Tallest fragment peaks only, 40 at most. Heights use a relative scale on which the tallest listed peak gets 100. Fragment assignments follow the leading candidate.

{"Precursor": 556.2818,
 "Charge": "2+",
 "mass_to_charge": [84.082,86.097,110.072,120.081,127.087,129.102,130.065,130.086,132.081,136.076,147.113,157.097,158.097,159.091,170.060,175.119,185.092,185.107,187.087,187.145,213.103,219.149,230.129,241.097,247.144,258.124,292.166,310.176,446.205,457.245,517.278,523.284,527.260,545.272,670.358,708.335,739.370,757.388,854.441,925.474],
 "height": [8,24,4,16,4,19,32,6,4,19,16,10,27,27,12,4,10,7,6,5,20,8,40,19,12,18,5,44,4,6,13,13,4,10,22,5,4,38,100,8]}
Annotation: 147.113 [y1 +K] | 310.176 [y2 +Y] | 523.284 [y5 +GGV] | 670.358 [y6 +F] | 757.388 [y7 +S] | 854.441 [y8 +P] | 925.474 [y9 +A] | 258.124 [b2 +WA] | 129.102 [y1-H2O] | 130.086 [y1-NH3] | 292.166 [y2-H2O] | 230.129 [a2] | 157.097 [internal GV] | 185.092 [internal PS] | 446.205 [internal PSFGG] | 545.272 [internal PSFGGV] | 84.082 [immonium K-NH3] | 120.081 [immonium F] | 136.076 [immonium Y] | 159.091 [immonium W]
Interpretation: WAPSFGGVYK
Posterior probability: 0.99
Modifications: none; Formula: C55H74N12O13; Monoisotopic mass: 1110.5498 Da; Share of listed intensity explained: 66%; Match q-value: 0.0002; Observed mass: 1110.549 Da

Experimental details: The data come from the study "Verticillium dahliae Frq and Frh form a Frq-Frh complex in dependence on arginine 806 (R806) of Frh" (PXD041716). Taxonomy: Verticillium dahliae JR2. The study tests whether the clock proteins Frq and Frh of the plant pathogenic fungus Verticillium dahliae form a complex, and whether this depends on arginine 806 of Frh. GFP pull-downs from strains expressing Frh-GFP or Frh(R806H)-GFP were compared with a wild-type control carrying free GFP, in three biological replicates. Conditions of this sample: strain: JR2; material: mycelium; medium: simulated xylem medium; time: 2 days; extract: GFP pull-down eluate. Digested with trypsin. The mass spectrometer was Q Exactive HF. Fragment peaks have been charge-reduced to 1+ wherever their charge could be determined.